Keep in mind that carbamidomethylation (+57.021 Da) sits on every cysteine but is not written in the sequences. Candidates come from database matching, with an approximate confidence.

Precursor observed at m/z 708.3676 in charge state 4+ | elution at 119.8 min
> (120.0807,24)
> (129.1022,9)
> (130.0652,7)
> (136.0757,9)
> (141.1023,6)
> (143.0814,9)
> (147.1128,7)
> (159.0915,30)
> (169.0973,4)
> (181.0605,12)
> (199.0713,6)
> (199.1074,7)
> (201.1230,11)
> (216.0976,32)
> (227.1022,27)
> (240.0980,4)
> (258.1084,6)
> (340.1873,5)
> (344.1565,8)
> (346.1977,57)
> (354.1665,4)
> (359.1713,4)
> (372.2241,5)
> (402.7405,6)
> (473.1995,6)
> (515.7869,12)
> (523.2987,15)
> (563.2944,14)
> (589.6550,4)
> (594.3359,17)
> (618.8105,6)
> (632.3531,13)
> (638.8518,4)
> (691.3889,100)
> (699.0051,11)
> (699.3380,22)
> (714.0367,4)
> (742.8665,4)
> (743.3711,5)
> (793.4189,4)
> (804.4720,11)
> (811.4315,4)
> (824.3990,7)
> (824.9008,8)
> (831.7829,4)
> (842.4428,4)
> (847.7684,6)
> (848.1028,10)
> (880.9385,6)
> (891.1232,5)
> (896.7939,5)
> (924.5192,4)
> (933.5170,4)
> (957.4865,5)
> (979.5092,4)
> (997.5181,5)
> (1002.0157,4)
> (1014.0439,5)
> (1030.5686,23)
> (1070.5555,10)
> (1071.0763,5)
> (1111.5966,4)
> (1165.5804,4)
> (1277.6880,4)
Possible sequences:
#1 (carb)-VFSLTTHQLLYTFAGEHARSSFFK: about even
Peak assignments: 120.0807: F immonium, 129.1022: y_1-H2O, 136.0757: Y immonium, 143.0814: b_1, 147.1128: y_1, 359.1713: b_3-H2O, 618.8105: y_11++, 742.8665: y_13++, 743.3711: y_13++ 13C, 824.3990: y_14++, 824.9008: y_14++ 13C, 842.4428: y_7, 847.7684: y_22+++, 848.1028: y_22+++ 13C, 880.9385: y_15++, 896.7939: y_23+++, 957.4865: b_8, 979.5092: y_8, 1070.5555: b_9, 1165.5804: y_10

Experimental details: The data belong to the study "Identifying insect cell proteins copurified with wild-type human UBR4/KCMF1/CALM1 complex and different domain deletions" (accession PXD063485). Derived from Trichoplusia ni. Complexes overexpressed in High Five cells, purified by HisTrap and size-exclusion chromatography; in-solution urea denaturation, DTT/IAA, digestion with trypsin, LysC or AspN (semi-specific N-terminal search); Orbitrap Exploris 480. Conditions of this sample: strain: High Five cells; material: purified recombinant human UBR4/KCMF1/CALM1 complex with copurified insect proteins; extract: HisTrap affinity and size-exclusion purification. For digestion, trypsin was used. The instrument in this experiment was Orbitrap Exploris 480; ions were fragmented by HCD.